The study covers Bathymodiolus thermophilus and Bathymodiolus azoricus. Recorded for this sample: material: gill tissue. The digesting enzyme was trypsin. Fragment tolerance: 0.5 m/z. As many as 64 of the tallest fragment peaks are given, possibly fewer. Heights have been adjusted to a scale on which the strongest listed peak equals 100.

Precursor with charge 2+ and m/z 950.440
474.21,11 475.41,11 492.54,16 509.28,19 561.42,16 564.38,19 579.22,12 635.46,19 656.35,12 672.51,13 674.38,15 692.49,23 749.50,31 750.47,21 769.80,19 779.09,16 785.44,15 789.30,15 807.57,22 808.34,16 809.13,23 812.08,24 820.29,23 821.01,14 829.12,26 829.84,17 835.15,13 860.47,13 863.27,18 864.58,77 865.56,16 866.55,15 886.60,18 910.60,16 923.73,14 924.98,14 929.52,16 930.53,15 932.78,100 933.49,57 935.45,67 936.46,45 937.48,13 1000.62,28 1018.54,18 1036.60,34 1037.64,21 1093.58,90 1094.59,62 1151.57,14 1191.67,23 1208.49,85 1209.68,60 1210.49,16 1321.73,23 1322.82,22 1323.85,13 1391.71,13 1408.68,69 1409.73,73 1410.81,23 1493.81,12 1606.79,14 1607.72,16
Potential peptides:
* DGATFSLDGTADNNNLFK [very high, 99%]
Modifications: none | Elemental formula: C81H122N22O31 | Theoretical neutral mass: 1898.8646 Da | Intensity explained: 60% | Observed mass: 1898.865 Da | Order taken from the database: D1-A3, T4-F5, A11-D12, F17-K18
Peak annotations: [(474.21, "b5-H2O"), (492.54, "b5"), (561.42, "b6-H2O"), (579.22, "b6"), (635.46, "y5"), (674.38, "b7-H2O"), (692.49, "b7"), (749.50, "y6"), (789.30, "b8-H2O"), (807.57, "b8"), (829.12, "y15++"), (864.58, "y7 or b9"), (935.45, "y8"), (936.46, "y8 13C"), (1018.54, "b11-H2O or y9-H2O"), (1036.60, "y9"), (1037.64, "y9 13C"), (1093.58, "y10"), (1094.59, "y10 13C"), (1151.57, "b12"), (1191.67, "y11-NH3"), (1208.49, "y11"), (1209.68, "y11 13C"), (1321.73, "y12"), (1322.82, "y12 13C"), (1391.71, "y13-NH3"), (1408.68, "y13"), (1409.73, "y13 13C"), (1493.81, "b15"), (1606.79, "b16"), (1607.72, "b16 13C")]